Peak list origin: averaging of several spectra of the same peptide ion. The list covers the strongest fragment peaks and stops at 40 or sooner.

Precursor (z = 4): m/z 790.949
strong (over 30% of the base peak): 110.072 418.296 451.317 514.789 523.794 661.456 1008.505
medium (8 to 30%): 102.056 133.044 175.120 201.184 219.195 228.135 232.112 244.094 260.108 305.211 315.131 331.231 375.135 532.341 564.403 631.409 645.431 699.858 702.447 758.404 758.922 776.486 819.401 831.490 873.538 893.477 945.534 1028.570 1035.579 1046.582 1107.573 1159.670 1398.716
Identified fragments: 451.317: y1 +K(itraq8), 564.403: y2 +L, 661.456: y3 +P, 331.231: y3(2+), 776.486: y4 +D, 1035.579: y6 +C(cam)V, 418.296: b1 +(itraq8)-I, 631.409: b3 +VN, 702.447: b4 +A, 831.490: b5 +E, 945.534: b6 +N, 1046.582: b7 +T, 1159.670: b8 +L, 1028.570: b7-H2O, 228.135: int LN, 232.112: int VC(cam)-CO, 244.094: int EN, 260.108: int VC(cam), 315.131: int NAE, 375.135: int C(cam)VD, 102.056: imm. E, 133.044: imm. C(cam), 305.211: tag ion
Putative peptide: (itraq8)-IVNAENTLLNEAEVLVVC(cam)VDPLK(itraq8) (99%)
Mods: an iTRAQ 8-plex tag on the N-terminus, carbamidomethylation on C18 and an iTRAQ 8-plex tag on K23 | Molecular formula: C126[13C]14H238N34[15N]2O43S | Monoisotopic mass: 3159.7675 Da | Bond coverage: 12 of 22 | From protein: Acyl-CoA thioester hydrolase YbgC (ybgC, P0A8Z3) | Residues: 96-118

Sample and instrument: The sample analysed here came from Escherichia coli. Frag. method: HCD.